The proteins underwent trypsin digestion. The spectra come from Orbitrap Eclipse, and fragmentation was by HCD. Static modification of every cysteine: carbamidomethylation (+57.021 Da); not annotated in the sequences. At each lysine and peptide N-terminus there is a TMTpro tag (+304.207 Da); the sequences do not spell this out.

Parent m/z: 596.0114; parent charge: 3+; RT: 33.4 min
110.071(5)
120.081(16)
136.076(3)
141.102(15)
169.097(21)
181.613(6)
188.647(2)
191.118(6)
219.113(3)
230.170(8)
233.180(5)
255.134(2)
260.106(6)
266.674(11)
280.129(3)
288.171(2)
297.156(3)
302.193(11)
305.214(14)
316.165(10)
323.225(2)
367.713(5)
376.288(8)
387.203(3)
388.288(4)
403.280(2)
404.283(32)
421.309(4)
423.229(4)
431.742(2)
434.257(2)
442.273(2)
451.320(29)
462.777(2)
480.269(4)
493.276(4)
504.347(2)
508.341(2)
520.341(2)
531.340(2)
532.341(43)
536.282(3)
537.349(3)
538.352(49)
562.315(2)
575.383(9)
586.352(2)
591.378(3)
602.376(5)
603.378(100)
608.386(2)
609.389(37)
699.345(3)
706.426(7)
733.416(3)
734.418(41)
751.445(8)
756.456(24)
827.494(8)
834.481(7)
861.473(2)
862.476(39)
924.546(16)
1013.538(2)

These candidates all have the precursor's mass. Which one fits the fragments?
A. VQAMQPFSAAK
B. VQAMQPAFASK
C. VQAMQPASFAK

Choice B (VQAMQPAFASK). Matches (b and y ions) = 9 for A, 12 for B and 10 for C.

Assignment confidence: near certain, 99%
Annotation: 120.081 (immonium F), 141.102 (int. PA-CO), 169.097 (int. PA), 191.118 (int. AF-CO), 219.113 (int. AF), 260.106 (int. MQ), 297.156 (int. QPA), 305.214 (intact tag), 316.165 (int. PAF), 376.288 (a1), 387.203 (int. PAFA), 404.283 (b1), 451.320 (y1), 462.777 (y6 2+), 504.347 (a2), 520.341 (y2-H2O), 532.341 (b2), 538.352 (y2), 575.383 (a3), 586.352 (b3-NH3), 591.378 (y3-H2O), 603.378 (b3), 609.389 (y3), 706.426 (a4), 734.418 (b4), 756.456 (y4), 827.494 (y5), 834.481 (a5), 862.476 (b5), 924.546 (y6), 1013.538 (b7-NH3)